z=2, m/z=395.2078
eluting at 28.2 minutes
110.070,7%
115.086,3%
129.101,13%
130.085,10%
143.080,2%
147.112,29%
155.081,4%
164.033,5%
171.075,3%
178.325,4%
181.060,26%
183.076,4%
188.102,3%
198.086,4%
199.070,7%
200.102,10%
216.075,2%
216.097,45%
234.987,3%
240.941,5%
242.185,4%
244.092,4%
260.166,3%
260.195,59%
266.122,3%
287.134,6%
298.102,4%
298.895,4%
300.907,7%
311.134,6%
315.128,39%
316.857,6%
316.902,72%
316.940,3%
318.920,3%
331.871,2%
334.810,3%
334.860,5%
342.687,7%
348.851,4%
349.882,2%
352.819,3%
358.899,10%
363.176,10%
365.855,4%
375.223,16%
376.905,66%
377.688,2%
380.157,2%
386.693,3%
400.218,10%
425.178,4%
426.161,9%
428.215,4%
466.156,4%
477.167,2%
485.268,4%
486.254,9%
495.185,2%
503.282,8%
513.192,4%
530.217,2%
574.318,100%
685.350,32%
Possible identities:
1. SQAQDIK (99%)
Precursor mass error: -2.3 ppm
Bonds covered: 5 of 6
Precursor neutral mass: 788.401 Da
Peptide ends: one end was not made by the enzyme
Fragment annotation:
147.112 → y1
260.195 → y2
375.223 → y3
503.282 → y4
574.318 → y5
216.097 → b2
287.134 → b3
530.217 → b5
129.101 → y1-H2O
130.085 → y1-NH3
242.185 → y2-H2O
485.268 → y4-H2O
486.254 → y4-NH3
685.350 → y6-NH3
342.687 → y6-H2O++
198.086 → b2-H2O
199.070 → b2-NH3
513.192 → b5-NH3
188.102 → a2
386.693 → parent-NH3++
200.102 → internal-QA
244.092 → internal-QD
315.128 → internal-AQD
428.215 → internal-AQDI

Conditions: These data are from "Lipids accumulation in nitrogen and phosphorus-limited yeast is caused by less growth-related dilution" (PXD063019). Species listed for the study: Yarrowia lipolytica and Rhodotorula toruloides. Recorded for this sample: strain: IFO0880; material: cells; method: label-free data-dependent acquisition, Orbitrap Fusion Lumos. Digestion of the proteins employed trypsin. Fragmentation was done with HCD.